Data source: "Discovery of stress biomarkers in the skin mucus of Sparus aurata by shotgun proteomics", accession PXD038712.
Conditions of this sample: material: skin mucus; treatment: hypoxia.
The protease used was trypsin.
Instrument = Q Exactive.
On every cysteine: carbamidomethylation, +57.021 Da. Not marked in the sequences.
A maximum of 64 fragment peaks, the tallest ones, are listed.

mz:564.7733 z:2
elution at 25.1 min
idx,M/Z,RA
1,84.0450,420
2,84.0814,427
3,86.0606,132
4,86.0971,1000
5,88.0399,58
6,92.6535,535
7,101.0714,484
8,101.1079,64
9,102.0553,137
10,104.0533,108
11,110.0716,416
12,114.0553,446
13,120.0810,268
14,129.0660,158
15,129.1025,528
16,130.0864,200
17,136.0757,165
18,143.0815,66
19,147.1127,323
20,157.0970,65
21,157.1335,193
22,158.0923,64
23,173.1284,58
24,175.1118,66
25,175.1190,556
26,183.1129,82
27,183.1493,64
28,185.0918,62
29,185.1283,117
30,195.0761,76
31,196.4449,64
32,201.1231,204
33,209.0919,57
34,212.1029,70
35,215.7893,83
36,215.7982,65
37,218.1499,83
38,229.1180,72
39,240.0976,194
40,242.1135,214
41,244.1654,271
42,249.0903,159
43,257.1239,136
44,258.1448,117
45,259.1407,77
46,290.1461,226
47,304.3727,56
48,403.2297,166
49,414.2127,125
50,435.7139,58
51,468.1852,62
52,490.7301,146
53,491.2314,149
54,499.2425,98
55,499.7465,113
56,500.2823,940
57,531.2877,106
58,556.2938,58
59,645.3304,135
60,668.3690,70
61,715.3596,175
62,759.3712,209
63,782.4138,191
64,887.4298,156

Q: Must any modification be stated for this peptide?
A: Yes. To be listed: acetylation on the N-terminus.

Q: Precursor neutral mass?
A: With 1.00728 as the proton mass, (m/z − 1.00728) × 2 = 1127.532 Da.

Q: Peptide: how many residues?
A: The peptide has 9 residues.

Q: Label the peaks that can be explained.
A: 175.1190 y1 +R, 290.1461 y2 +D, 403.2297 y3 +L, 531.2877 y4 +Q, 645.3304 y5 +N, 759.3712 y6 +N, 887.4298 y7 +Q, 114.0553 b1 +(+42.01)-A, 242.1135 b2 +Q, 158.0923 y1-NH3, 499.2425 y8-H2O^2, 86.0606 a1, 84.0450 immonium Q-NH3, 86.0971 immonium L/I, 88.0399 immonium D, 101.0714 immonium Q, 499.7465 y8-H2O^2 iso1

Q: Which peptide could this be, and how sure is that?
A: (+42.01)-AQQNNQLDR, 0.99

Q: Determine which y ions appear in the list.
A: y1, y2, y3, y4, y5, y6 and y7.

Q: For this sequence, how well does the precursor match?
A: Compared with the calculated m/z (564.7733), the error amounts to +0.1 ppm.

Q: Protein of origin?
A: Tripartite motif-containing protein 16-like (A0A671Z4R3), residues 2 to 10 (shared; other genes: 10).